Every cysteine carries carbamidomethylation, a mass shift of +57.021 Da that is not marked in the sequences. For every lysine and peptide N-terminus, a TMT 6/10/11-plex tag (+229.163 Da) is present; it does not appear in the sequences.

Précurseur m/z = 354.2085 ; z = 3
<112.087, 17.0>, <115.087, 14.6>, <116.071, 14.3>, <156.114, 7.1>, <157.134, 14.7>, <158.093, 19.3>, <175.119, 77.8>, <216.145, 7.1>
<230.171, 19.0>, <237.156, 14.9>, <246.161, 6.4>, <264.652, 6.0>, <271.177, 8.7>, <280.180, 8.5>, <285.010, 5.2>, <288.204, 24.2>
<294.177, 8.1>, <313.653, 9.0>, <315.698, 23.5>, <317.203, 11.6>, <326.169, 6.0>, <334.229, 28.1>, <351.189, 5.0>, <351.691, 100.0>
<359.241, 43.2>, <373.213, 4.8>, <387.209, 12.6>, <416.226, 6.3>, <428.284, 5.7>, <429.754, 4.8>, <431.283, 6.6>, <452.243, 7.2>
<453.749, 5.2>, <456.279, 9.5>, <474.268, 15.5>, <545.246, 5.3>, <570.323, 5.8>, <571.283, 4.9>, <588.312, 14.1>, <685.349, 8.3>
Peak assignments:
y1	175.119
y2	288.204
y3	359.241
y4	474.268
y5	588.312
b1	317.203
b2^2	237.156
b3^2	294.177
b4^2	351.691
b5^2	387.209
y1-NH3	158.093
y2-NH3	271.177
y5-NH3	571.283
b2-NH3	456.279
b3-NH3	570.323
b4-NH3	685.349
R-NH3 immonium	112.087
intact tag	230.171
Top hit: SRNDAIR (50%); alternatively SRNDALR (50%)

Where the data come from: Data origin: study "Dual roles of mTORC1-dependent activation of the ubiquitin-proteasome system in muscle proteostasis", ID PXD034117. Species of origin: Mus musculus. Proteomics of mouse muscle with chronic mTORC1 stimulation through muscle-specific Tsc1 deletion, with or without PKB/Akt stimulation, compared with controls. The study tests how mTORC1 drives ubiquitin-proteasome system stimulation and muscle atrophy. Recorded for this sample: material: skeletal muscle. Enzymatic digestion was performed using trypsin. Recorded on Q Exactive HF.